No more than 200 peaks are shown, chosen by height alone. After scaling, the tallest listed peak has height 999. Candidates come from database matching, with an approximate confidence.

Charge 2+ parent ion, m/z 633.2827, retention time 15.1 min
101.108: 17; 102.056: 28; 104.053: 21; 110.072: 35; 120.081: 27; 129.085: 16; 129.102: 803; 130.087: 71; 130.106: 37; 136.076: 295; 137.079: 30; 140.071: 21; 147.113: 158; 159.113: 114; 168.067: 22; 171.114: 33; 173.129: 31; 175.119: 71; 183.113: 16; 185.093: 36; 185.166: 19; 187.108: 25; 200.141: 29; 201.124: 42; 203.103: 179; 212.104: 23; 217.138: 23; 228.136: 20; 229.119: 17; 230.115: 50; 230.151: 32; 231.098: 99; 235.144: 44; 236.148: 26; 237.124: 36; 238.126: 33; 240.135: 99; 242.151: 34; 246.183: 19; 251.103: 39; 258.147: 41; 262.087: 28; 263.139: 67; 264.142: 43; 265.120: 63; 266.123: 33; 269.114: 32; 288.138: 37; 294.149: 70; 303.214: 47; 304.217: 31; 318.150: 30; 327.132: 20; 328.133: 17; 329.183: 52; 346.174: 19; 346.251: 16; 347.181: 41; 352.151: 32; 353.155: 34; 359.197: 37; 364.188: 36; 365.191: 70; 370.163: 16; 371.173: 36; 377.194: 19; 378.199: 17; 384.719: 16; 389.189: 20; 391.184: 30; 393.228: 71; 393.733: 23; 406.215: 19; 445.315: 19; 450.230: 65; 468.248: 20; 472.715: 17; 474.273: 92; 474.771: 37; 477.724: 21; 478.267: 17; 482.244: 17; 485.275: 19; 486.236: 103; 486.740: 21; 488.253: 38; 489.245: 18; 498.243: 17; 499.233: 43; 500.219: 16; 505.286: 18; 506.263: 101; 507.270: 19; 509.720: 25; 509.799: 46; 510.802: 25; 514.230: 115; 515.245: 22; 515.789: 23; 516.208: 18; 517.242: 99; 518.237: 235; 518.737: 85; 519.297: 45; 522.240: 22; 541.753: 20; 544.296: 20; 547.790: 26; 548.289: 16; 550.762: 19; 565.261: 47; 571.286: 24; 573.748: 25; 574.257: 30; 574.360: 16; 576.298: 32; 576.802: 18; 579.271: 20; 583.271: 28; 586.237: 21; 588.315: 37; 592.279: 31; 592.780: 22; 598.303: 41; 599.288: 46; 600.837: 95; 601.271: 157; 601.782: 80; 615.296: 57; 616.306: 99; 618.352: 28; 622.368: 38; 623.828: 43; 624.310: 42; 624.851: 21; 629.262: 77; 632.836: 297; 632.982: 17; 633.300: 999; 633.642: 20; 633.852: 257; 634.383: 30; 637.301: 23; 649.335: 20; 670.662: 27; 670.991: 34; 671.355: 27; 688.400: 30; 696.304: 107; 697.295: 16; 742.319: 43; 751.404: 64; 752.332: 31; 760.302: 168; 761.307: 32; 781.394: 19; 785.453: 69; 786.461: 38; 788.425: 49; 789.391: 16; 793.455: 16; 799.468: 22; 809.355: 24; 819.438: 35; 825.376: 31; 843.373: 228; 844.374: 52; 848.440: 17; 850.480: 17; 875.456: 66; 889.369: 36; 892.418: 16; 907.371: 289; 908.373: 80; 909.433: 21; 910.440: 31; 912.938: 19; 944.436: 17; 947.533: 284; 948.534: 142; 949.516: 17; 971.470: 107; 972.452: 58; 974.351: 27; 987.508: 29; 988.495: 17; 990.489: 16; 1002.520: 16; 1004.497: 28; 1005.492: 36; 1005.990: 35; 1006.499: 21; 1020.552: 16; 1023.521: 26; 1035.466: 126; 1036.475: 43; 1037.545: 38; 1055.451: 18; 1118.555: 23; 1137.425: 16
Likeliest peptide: TEKFMDGYM(ox)K (high, 99%)
Elemental formula: C55H84N12O18S2 | Bonds covered: 8 of 9 | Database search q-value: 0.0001 | From protein: Small ribosomal subunit protein uS3 (rps3, Q6LXE7) | Residues: 142-151 | Taxon: Methanococcus maripaludis | Order not shown by the fragments: T1-E2
Peak annotations: 101.108 Imm-K, 102.056 Imm-E, 104.053 Imm-M, 120.081 Imm-F, 129.102 y1-H2O, 130.087 y1-NH3, 130.106 y1-H2O isotope, 136.076 Imm-Y, 137.079 Imm-Y isotope, 147.113 y1, 203.103 a2, 230.151 y2-CH4SO, 231.098 b2, 294.149 y2, 359.197 b3, 478.267 a4, 486.236 y8-CH4SO²⁺, 486.740 y8-CH4SO²⁺ isotope, 488.253 b4-H2O, 506.263 b4, 507.270 b4 isotope, 509.720 y8-NH3²⁺, 514.230 y4, 518.237 y8²⁺, 518.737 y8²⁺ isotope, 522.240 int KFMD, 565.261 y5-CH4SO, 573.748 y9-H2O²⁺, 629.262 y5, 637.301 b5, 696.304 y6-CH4SO, 752.332 b6, 760.302 y6, 761.307 y6 isotope, 809.355 b7, 843.373 y7-CH4SO, 844.374 y7-CH4SO isotope, 889.369 y7-H2O, 907.371 y7, 908.373 y7 isotope, 971.470 y8-CH4SO, 1035.466 y8, 1036.475 y8 isotope, 1055.451 b9-CH4SO

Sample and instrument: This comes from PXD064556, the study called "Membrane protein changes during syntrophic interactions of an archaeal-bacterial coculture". Species listed for the study: Nitratidesulfovibrio vulgaris str. Hildenborough and Methanococcus maripaludis S2. The sample: treatment: monoculture; material: whole cells; medium: CCMA medium, anaerobic, 37 °C; time: stationary phase. Protease: trypsin. Recorded with HCD fragmentation (instrument: Orbitrap Exploris 480).